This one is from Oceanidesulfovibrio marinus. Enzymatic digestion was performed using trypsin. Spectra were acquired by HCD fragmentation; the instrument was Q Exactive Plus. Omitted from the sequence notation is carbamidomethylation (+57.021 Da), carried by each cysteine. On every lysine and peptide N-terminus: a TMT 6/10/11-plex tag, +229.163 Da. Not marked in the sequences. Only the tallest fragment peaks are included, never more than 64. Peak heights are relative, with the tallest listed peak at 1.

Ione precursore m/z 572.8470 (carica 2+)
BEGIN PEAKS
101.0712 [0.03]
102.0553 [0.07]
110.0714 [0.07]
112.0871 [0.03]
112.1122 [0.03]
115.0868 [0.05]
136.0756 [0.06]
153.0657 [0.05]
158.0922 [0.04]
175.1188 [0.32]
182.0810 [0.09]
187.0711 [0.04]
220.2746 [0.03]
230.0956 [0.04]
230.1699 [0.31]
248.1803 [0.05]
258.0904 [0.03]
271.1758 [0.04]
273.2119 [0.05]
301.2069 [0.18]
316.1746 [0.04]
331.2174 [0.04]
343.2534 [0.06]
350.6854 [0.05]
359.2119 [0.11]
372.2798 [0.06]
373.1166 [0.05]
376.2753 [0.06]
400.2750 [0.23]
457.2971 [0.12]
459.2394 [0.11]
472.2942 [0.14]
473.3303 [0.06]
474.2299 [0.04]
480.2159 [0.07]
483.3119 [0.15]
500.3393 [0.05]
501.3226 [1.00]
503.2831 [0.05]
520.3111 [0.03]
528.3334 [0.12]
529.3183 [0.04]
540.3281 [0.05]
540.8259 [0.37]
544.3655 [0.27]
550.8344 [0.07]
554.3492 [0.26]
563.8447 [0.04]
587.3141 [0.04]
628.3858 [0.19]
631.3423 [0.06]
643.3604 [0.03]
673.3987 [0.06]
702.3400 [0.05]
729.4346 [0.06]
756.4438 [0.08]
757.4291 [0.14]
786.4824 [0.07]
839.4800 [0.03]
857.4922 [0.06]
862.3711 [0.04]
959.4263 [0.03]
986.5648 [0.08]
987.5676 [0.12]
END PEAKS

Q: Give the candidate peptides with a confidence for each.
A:
#1 EIGVQTIR, 99%

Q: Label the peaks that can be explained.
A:
101.0712: Q immonium
102.0553: E immonium
112.0871: R-NH3 immonium
158.0922: y1-NH3
175.1188: y1
230.1699: tag ion
271.1758: y2-NH3
331.2174: a1
359.2119: b1
472.2942: b2
501.3226: a3
529.3183: b3
563.8447: parent-H2O++
628.3858: b4
673.3987: y6
756.4438: b5
786.4824: y7
839.4800: b6-H2O
857.4922: b6

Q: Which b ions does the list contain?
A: b1, b2, b3, b4, b5 and b6.

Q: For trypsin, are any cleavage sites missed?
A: No missed sites.

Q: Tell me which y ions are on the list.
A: y1, y6 and y7.

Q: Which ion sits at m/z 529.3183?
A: m/z 529.3183 = b3; the first 3 residues (EIG), charge 1+.